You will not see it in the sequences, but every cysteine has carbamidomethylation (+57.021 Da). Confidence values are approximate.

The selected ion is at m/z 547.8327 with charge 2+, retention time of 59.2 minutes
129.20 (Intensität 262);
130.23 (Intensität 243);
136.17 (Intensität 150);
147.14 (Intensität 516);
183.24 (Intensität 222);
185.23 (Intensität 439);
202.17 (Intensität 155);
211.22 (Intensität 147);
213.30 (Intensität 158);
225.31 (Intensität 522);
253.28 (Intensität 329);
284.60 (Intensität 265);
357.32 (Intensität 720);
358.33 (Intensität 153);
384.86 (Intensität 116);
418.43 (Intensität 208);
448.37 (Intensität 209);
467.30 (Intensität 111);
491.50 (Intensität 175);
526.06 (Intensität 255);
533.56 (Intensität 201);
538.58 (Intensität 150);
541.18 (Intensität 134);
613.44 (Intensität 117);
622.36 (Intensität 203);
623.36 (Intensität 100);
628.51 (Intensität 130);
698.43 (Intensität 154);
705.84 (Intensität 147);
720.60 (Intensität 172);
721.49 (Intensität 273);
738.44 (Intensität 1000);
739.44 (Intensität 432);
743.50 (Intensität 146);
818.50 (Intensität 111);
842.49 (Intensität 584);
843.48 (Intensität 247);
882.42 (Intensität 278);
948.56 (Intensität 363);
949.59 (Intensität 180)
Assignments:
mz,ion
129.20,y1-H2O
147.14,y1
225.31,a2
253.28,b2
357.32,y3
358.33,y3 isotope
418.43,b7++
467.30,b4
628.51,y5
721.49,b6-NH3
738.44,b6
739.44,b6 isotope
743.50,y6
818.50,b7-NH3
842.49,y7
843.48,y7 isotope
948.56,b8
949.59,b8 isotope
Top hit: [+26.0157]-ILVDRDPIK
Reliability: 65%

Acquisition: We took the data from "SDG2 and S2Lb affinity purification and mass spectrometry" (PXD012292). Species: Arabidopsis thaliana. Sample details: material: seedlings; time: 10 days old. Digestion was done with trypsin. Data were collected on Orbitrap Fusion. Low-resolution MS/MS; allow 0.5 m/z on fragment masses.